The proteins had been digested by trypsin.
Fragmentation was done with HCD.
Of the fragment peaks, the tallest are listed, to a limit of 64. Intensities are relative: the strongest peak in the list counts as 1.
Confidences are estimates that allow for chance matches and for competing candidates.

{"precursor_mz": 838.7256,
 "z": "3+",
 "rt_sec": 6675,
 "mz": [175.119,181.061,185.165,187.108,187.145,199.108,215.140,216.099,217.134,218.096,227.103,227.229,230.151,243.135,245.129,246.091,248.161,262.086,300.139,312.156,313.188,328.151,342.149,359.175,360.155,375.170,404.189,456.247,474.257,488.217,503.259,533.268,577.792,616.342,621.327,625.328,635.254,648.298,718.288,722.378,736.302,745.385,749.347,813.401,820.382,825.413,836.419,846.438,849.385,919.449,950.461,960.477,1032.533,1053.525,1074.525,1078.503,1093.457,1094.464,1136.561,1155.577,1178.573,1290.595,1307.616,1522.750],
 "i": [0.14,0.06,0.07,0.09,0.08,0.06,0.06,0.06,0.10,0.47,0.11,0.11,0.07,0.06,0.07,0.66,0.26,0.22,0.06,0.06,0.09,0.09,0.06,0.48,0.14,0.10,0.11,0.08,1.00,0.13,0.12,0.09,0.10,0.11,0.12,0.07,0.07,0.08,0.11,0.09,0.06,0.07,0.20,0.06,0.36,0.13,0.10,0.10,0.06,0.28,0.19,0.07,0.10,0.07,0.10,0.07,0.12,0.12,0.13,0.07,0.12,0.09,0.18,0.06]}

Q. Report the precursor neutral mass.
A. That works out to 2513.155 Da: (m/z − 1.00728) × 3.

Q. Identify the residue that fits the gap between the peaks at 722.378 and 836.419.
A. The gap comes to 114.041. The residue that fits is asparagine (N), residue mass 114.043.

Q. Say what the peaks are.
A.
- 474.257: y4
- 246.091: b2
- 359.175: b3
- 218.096: a2
- 248.161: y2
- 950.461: y8
- 1307.616: y11
- 360.155: internal PFD
- 488.217: internal PFDQ
- 621.327: y5
- 1094.464: b9
- 1178.573: y10
- 227.103: internal PE
- 217.134: internal PF-CO
- 836.419: y7
- 328.151: internal PET
- 722.378: y6
- 1290.595: y11-NH3
- 456.247: y4-H2O
- 187.145: internal TI-CO
- 635.254: internal PFDQM(ox)
- 230.151: y2-H2O
- 1078.503: y18++
- 245.129: internal PF
- 342.149: b3-NH3
- 199.108: internal PE-CO
- 216.099: internal NT
- 243.135: internal IE
- 736.302: internal PFDQM(ox)T
- 215.140: internal TI

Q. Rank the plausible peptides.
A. NMIPFDQM(ox)TIEDLNNTFPETK - 98%
Likely co-fragmented peptide: DVPPSINTTNIDTLLVATDQTER [z=3] - y1 175.119, b3 312.156, y4 533.268, y5 648.298, y6 749.347, y7 820.382, y8 919.449, y9 1032.533